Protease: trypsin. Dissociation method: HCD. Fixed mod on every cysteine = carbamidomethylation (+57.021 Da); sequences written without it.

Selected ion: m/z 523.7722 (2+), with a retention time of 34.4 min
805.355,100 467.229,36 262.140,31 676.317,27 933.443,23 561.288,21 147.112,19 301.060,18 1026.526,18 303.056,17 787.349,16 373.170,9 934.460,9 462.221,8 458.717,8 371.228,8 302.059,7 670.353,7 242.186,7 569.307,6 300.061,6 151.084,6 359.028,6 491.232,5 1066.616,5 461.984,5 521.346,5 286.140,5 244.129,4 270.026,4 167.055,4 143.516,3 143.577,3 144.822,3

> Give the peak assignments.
{"y1": 147.112, "y2": 262.140, "y4": 462.221, "y5": 561.288, "y6": 676.317, "y7": 805.355, "y8": 933.443, "y8²⁺": 467.229, "b2": 242.186, "b3": 371.228, "y2-H2O": 244.129, "y3-H2O": 373.170, "y7-H2O": 787.349, "y8-NH3²⁺": 458.717, "int(DVA)": 286.140}

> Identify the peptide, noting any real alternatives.
IKEDVAEDK, probability 99%